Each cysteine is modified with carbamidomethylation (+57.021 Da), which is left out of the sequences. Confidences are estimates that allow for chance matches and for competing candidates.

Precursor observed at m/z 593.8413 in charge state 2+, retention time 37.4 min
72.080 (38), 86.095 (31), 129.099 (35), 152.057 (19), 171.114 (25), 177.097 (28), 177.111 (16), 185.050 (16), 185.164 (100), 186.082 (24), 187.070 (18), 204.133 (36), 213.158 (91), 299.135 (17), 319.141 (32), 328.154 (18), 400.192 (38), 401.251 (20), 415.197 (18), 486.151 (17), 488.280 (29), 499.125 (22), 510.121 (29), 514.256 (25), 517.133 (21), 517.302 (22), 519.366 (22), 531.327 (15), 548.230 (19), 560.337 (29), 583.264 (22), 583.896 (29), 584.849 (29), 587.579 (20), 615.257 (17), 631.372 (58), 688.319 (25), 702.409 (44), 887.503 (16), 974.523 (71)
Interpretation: LVSNAAAGSVIGK
Chance of being right: 0.99
Other candidates: none
Elemental formula: C51H91N15O17
Theoretical neutral mass: 1185.6717 Da
Error: -3.1 ppm
Bonds covered: 5 of 12
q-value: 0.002
Protein match: RNA-binding protein Nova-1 (L484_007994, W9QT90)
Neutral mass: 1185.668 Da
Order not shown by the fragments: L1-V2, S3-A5, G8-I11, G12-K13
Peak identities: y2 = 204.133 | y6 = 560.337 | y7 = 631.372 | y8 = 702.409 | y11 = 974.523 | b2 = 213.158 | a2 = 185.164 | IG internal = 171.114 | imm(V) = 72.080 | imm(L/I) = 86.095

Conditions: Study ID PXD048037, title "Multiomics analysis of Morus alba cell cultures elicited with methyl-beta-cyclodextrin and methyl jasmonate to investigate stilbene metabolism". The sample was prepared from Morus alba. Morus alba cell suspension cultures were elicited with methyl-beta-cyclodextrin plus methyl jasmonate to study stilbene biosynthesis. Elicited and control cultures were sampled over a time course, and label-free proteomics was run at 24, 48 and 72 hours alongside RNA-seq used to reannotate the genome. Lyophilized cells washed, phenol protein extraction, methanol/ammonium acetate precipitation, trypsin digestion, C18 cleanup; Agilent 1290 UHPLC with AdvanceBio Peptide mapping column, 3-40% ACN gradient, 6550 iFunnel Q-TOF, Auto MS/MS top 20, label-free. Sample details: material: suspension culture cells; extract: total protein, phenol extraction, tryptic digest. Digestion was done with trypsin. Spectra were recorded on 6550 iFunnel Q-TOF LC/MS using CID fragmentation.